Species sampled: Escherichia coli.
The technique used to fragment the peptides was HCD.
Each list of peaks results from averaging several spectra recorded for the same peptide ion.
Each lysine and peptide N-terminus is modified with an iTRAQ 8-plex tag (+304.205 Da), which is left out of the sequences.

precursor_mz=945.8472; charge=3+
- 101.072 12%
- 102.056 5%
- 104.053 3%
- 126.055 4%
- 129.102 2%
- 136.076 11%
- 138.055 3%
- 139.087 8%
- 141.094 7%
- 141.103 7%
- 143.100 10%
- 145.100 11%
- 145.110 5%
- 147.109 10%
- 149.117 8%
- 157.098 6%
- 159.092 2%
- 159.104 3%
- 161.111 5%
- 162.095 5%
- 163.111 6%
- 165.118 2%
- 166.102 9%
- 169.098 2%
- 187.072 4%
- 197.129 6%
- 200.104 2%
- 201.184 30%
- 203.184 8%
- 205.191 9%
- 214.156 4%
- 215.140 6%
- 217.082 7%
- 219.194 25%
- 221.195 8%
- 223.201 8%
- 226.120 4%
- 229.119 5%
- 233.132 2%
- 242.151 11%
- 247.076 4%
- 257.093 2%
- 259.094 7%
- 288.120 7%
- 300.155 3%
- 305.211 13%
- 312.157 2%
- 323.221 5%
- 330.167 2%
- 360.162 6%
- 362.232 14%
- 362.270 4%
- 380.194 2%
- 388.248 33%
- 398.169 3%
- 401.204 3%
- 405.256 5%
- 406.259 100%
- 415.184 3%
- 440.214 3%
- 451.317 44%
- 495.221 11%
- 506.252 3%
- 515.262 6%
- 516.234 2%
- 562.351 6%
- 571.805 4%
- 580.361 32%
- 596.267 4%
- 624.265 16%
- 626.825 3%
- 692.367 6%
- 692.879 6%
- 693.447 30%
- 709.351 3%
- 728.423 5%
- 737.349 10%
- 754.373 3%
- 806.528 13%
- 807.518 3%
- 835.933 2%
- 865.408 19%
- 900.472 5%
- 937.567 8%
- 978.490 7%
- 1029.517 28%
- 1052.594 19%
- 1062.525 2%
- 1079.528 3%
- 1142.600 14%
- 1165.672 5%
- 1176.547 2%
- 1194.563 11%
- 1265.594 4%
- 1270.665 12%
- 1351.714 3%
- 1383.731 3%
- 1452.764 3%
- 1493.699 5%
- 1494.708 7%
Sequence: TPPGAGDEIQLTDAIDMLIEK
Conf.: 99%
Close rivals: n/a
Formula: C110[13C]14H207N29[15N]2O41S
Calculated monoisotopic mass: 2834.5197 Da
Source protein: UTP--glucose-1-phosphate uridylyltransferase (galU, P0AEP3)
Residues: 231-251
Taxon: Escherichia coli
Stretches of unproven order: P2-A5, G6-D7, T12-A14
Fragment matches: 101.072 = immonium Q, 102.056 = immonium E, 104.053 = immonium M, 226.120 = PGA internal, 288.120 = TDA internal, 300.155 = DAI internal, 305.211 = cleaved tag, 312.157 = LTD-H2O internal, 330.167 = LTD internal, 360.162 = IDM internal, 380.194 = PPGAG internal, 398.169 = PGAGD internal, 401.204 = LTDA internal, 406.259 = b1, 415.184 = GDEI internal, 451.317 = y1, 495.221 = PPGAGD internal, 562.351 = y2-H2O, 580.361 = y2, 693.447 = y3, 728.423 = b5, 806.528 = y4, 807.518 = y4 isotope, 900.472 = b7, 937.567 = y5, 1029.517 = b8, 1052.594 = y6, 1142.600 = b9, 1165.672 = y7, 1270.665 = b10, 1383.731 = b11